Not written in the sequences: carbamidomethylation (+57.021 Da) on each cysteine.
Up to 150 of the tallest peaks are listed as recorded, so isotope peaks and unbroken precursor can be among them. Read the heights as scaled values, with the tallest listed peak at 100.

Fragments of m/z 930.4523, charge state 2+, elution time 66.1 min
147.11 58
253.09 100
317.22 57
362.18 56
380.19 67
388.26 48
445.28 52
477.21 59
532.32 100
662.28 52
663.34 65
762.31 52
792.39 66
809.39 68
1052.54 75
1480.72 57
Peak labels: [(532.32, "y6"), (253.09, "int HD"), (1052.54, "y10"), (809.39, "y15(2+)"), (380.19, "b3"), (792.39, "y8"), (477.21, "b4-18"), (147.11, "y1"), (317.22, "y3"), (1480.72, "y14"), (362.18, "b3-18"), (445.28, "y5"), (388.26, "y4")]
Best candidate: ELHDNAQFIEMSGAGLK - firm
Modifications: none | Chemical formula: C80H126N22O27S | Theoretical neutral mass: 1858.8883 Da | Precursor error: +0.9 ppm | Intensity explained: 84% | Order not shown by the fragments: E1-L2, D4-Q7, F8-I9, E10-M11, G15-L16

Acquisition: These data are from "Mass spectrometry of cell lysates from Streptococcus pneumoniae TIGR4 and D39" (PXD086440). The study covers Streptococcus pneumoniae TIGR4 and Streptococcus pneumoniae D39. Filtered lysates separated on Superdex 75 SEC; fractions 4-5 concentrated (10 kDa cutoff), run on 12% SDS-PAGE, Coomassie-stained bands excised and trypsin-digested; LC-MS/MS on Q Exactive HF. enzyme=trypsin. MS/MS acquired on Q Exactive HF.